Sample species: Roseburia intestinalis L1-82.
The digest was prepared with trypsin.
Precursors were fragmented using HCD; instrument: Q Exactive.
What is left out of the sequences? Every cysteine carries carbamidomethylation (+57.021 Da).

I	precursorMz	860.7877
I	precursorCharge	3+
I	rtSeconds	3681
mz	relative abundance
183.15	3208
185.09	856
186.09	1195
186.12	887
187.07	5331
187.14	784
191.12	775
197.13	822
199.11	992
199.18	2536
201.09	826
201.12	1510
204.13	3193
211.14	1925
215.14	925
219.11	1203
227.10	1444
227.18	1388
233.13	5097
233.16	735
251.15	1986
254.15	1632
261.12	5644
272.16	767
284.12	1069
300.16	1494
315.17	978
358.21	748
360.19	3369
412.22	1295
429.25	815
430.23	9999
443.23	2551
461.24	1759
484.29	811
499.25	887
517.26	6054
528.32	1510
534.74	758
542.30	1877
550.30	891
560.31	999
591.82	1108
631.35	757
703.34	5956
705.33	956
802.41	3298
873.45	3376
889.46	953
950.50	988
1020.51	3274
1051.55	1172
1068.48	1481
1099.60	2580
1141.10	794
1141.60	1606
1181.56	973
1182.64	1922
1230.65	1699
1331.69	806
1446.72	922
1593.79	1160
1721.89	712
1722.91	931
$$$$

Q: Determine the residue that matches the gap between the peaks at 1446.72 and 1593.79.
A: Peak-to-peak difference 147.07; matches phenylalanine (F), residue mass 147.07.

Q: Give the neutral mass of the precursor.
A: Result 2579.341 Da; calc: (m/z − 1.00728) × 3.

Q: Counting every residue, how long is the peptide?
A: Length: 23 residues.

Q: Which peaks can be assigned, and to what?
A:
* 183.15 = int IP-28
* 185.09 = int SP
* 186.12 = y2-18
* 187.07 = b2
* 191.12 = int FA-28
* 199.11 = int TP
* 201.12 = int VT
* 204.13 = y2
* 211.14 = int IP
* 219.11 = int FA
* 227.10 = int PE
* 233.13 = int PY-28
* 261.12 = int PY
* 272.16 = a3
* 284.12 = int PEG
* 300.16 = b3
* 315.17 = y3-18
* 358.21 = int PLF
* 360.19 = int PYV
* 412.22 = y4-18
* 429.25 = int PLFA
* 430.23 = y4
* 461.24 = int PYVT
* 499.25 = y5-18
* 517.26 = y5
* 528.32 = int PLFAV
* 560.31 = int PYVTV
* 703.34 = y6
* 802.41 = y7
* 873.45 = y8
* 1020.51 = y9
* 1141.10 = y20^2
* 1141.60 = y20^2 iso1
* 1230.65 = y11
* 1331.69 = y12
* 1446.72 = y13
* 1593.79 = y14
* 1721.89 = y15
* 1722.91 = y15 iso1

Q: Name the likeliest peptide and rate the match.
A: {"EGIPYVTVKFDTPLFAVWSPEGK": "confident"}